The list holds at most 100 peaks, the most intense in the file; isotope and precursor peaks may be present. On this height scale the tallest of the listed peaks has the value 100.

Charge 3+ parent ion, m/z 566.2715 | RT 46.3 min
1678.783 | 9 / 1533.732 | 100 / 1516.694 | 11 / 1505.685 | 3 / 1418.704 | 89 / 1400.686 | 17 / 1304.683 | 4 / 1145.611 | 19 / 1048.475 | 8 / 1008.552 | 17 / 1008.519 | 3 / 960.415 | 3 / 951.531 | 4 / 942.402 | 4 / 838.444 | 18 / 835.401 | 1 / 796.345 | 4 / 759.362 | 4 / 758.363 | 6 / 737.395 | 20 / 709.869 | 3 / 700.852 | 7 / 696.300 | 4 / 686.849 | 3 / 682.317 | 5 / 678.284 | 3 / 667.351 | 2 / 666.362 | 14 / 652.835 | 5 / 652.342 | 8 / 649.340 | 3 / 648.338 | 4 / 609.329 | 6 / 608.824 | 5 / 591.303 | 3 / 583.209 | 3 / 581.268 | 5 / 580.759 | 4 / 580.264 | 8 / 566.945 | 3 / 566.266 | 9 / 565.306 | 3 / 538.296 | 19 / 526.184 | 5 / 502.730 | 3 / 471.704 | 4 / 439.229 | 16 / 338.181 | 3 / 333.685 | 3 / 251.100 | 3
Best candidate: YDN[Deamidated]SAHGLTAQVTYR
Confidence in the match: highly likely
Modifications: deamidation on N3 | Elemental formula: C73H109N21O26 | Monoisotopic mass: 1695.7853 Da | Precursor error: +4.4 ppm | Matched intensity: 82% | Bond coverage: 13 of 14 | Observed mass: 1695.793 Da | Order not shown by the fragments: Y14-R15
Assignments:
- y14, 1533.73
- y13, 1418.70
- y6, 737.40
- y10, 1145.61
- y4, 538.30
- y7, 838.44
- y13-H2O, 1400.69
- y9, 1008.55
- y3, 439.23
- y5, 666.36
- y14-NH3, 1516.69
- y12²⁺, 652.34
- b11²⁺, 580.26
- y13-H2O²⁺, 700.85
- y11²⁺ isotope, 609.33
- y14-H2O²⁺, 758.36
- y11²⁺, 608.82
- y8, 951.53
- y5-H2O, 648.34
- b9-H2O, 942.40
- b9-H2O²⁺, 471.70
- a2, 251.10
- y5²⁺, 333.69
- y13²⁺, 709.87
- y2, 338.18
- b14-NH3, 1505.69
- b9, 960.42
- y5-H2O isotope, 649.34

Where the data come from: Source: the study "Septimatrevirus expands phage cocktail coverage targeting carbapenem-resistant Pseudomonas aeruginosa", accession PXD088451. Digestion enzyme: trypsin. Which instrument? timsTOF HT.